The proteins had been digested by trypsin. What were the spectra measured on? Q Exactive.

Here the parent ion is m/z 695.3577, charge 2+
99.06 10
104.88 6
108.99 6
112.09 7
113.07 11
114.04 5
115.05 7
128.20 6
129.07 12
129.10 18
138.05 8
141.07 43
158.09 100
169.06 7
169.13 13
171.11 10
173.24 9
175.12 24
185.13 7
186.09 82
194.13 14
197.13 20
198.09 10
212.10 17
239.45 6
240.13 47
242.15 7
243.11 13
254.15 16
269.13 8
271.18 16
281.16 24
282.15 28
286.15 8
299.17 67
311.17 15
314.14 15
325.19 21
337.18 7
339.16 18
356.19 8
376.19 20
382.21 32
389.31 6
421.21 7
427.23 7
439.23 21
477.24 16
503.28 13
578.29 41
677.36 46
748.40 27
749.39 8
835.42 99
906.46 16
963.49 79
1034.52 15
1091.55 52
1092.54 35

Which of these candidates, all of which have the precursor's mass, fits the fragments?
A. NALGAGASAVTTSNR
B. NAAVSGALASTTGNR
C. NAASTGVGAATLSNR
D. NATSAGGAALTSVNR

NALGAGASAVTTSNR, option A.

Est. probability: 99%
Assignments: 158.09 a2+, 835.42 y8+, 186.09 b2+, 963.49 y10+, 299.17 b3+, 1091.55 y12+, 677.36 y6+, 578.29 y5+, 282.15 b3-NH3+, 748.40 y7+, 281.16 b3-H2O+, 175.12 y1+, 376.19 y3+, 339.16 b4-NH3+, 477.24 y4+, 271.18 a3+, 906.46 y9+, 1034.52 y11+, 129.07 int(GA), 171.11 int(LG), 356.19 b4+, 169.06 b2-NH3+, 185.13 int(AL), 427.23 b5+, 242.15 int(ALG), 112.09 imm. R-NH3